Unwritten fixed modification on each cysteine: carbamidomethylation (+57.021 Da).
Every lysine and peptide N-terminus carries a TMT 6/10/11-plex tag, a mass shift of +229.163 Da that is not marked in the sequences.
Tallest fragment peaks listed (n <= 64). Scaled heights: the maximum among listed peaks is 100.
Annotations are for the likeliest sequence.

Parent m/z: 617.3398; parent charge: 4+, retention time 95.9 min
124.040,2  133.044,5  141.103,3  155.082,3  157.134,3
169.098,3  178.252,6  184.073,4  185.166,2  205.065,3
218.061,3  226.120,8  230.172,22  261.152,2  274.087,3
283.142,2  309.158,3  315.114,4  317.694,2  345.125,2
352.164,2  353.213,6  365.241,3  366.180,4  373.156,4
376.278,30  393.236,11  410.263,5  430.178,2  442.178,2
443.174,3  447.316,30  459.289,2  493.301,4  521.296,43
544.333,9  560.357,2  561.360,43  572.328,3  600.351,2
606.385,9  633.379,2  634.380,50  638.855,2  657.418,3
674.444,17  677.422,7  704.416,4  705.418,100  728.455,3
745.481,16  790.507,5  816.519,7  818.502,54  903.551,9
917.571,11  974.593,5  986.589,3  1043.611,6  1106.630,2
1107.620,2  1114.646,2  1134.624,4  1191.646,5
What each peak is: 133.044 [Imm-C(cam)]; 141.103 [internal-PA-CO]; 155.082 [internal-GP]; 169.098 [internal-PA]; 205.065 [internal-GM[Oxidation]]; 218.061 [internal-GC]; 226.120 [internal-GPA]; 230.172 [cleaved tag]; 283.142 [internal-GPAG]; 315.114 [internal-CGP]; 365.241 [a1]; 373.156 [internal-PAGM[Oxidation]]; 376.278 [y1]; 393.236 [b1]; 447.316 [y2]; 493.301 [a2]; 521.296 [b2]; 544.333 [y3-NH3]; 561.360 [y3]; 606.385 [a3]; 634.380 [b3]; 657.418 [y4-NH3]; 674.444 [y4]; 677.422 [a4]; 705.418 [b4]; 728.455 [y5-NH3]; 745.481 [y5]; 790.507 [a5]; 816.519 [y6]; 818.502 [b5]; 903.551 [y7]; 917.571 [b6]; 974.593 [b7]; 986.589 [y8-CH4SO]; 1043.611 [y9-CH4SO]; 1106.630 [a8]; 1114.646 [y10-CH4SO]; 1134.624 [b8]; 1191.646 [b9]
ID: YQLAIVGCGPAGM[Oxidation]SAALNAK (high, 99%)
PTMs: oxidation on M13
Molecular formula: C102[13C]8H182N26[15N]2O31S2
Precursor mass error: +5.0 ppm
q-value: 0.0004
From protein: Thioredoxin-disulfide reductase (Dhaf_2475, B8FU89)

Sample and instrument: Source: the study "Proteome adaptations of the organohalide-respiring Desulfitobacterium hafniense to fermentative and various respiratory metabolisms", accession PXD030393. The biological source of the sample is Desulfitobacterium hafniense DCB-2. The peptides come from proteins digested with trypsin. Fragmentation: HCD; instrument: Orbitrap Fusion Lumos.